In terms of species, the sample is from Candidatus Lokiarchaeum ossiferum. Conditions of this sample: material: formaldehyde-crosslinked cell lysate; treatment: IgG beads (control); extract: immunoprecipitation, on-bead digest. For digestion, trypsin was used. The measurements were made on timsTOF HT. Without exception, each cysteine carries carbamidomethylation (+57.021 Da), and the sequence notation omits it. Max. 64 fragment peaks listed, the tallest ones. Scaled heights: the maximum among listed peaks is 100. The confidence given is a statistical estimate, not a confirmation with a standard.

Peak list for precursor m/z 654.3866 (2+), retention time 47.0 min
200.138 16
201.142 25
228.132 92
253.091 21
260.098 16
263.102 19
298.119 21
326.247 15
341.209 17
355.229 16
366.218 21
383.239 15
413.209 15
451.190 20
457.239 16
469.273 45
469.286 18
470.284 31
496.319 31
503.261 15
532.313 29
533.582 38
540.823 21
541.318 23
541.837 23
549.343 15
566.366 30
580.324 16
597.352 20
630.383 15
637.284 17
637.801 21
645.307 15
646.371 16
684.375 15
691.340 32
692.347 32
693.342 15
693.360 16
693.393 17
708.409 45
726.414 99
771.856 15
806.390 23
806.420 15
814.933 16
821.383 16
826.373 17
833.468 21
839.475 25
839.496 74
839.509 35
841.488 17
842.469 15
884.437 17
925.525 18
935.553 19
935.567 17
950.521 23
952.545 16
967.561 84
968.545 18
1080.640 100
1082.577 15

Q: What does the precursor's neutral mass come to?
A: It comes to 1306.759 Da, via (m/z − 1.00728) × 2.

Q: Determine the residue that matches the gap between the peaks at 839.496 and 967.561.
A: The gap is 128.065, which matches glutamine (Q), residue mass 128.059.

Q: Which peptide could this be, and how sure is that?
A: NILQITEIVHK
How sure: 0.99

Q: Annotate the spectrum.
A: 1080.640 [y9]; 726.414 [y6]; 228.132 [b2]; 967.561 [y8]; 839.496 [y7]; 708.409 [y6-H2O]; 469.273 [b4]; 496.319 [y4]; 532.313 [y9-NH3 2+]; 950.521 [y8-NH3]; 540.823 [y9 2+]; 366.218 [y3-NH3]; 925.525 [b8]; 200.138 [a2]; 383.239 [y3]

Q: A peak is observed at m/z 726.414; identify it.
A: That's y6 at m/z 726.414, in other words the last 6 residues (TEIVHK), charge 1+.

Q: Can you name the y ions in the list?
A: y3, y4, y6, y7, y8 and y9.

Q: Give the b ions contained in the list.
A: b2, b4 and b8.

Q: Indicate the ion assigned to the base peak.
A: The peak at m/z 1080.640 is the ion y9, which here means the last 9 residues (LQITEIVHK), charge 1+.